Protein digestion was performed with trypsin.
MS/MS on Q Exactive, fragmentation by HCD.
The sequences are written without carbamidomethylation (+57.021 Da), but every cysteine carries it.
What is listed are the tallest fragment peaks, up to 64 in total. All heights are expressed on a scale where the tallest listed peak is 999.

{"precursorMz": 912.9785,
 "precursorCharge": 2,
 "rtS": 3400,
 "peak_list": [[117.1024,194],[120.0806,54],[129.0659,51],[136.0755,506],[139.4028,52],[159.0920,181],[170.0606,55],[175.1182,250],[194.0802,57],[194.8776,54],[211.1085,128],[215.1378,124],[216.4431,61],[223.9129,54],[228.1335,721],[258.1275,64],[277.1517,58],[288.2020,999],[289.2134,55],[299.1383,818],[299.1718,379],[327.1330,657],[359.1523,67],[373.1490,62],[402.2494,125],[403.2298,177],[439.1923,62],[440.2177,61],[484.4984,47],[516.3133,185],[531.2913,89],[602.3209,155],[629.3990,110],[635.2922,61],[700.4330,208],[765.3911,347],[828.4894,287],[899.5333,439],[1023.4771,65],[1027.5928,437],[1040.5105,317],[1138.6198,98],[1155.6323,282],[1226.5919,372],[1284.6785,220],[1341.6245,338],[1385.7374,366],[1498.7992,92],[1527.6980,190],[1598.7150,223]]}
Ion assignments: 175.1182: y1+; 288.2020: y2+; 403.2298: y3+; 516.3133: y4+; 629.3990: y5+; 700.4330: y6+; 828.4894: y7+; 899.5333: y8+; 1027.5928: y9+; 1155.6323: y10+; 1284.6785: y11+; 1385.7374: y12+; 1498.7992: y13+; 327.1330: b2+; 440.2177: b3+; 1138.6198: y10-NH3+; 299.1383: a2+; 215.1378: internal-LT; 277.1517: internal-YL; 359.1523: internal-TEQ; 136.0755: immonium Y
Rank 1: YYLTEQQAQAILDLR, 99%
Modified residues: none | Molecular formula: C82H129N21O26 | Theoretical neutral mass: 1823.9418 Da | Precursor mass error: +0.4 ppm | Matched intensity: 58% | Bonds covered: 13 of 14 | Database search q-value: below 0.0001 | Neutral mass: 1823.942 Da